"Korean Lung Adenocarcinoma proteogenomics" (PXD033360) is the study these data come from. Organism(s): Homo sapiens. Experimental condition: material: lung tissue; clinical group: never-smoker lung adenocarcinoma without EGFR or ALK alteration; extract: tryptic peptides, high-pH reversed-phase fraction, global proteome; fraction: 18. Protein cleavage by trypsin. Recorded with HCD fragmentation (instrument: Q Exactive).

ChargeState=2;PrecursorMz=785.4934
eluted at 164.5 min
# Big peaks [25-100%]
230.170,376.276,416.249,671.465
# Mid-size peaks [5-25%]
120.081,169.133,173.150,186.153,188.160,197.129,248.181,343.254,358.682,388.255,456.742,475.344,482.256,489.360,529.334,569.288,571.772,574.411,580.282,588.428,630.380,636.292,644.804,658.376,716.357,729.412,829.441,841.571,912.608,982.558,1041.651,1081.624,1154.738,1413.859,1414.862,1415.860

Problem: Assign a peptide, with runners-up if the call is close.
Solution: [+229.1629]-WIEAGPVVLK[+229.1629]
Confidence: confident

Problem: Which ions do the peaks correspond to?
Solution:
cleaved tag: 230.170
y1: 376.276
a1: 388.255
b1: 416.249
y2: 489.360
b2: 529.334
y3: 588.428
a3: 630.380
b3: 658.376
b4: 729.412
y6: 841.571
y7: 912.608
b7: 982.558
y8: 1041.651
b8: 1081.624
y9: 1154.738

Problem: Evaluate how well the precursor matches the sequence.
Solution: The mass error is +1.7 ppm, as the calculated m/z is 785.4921.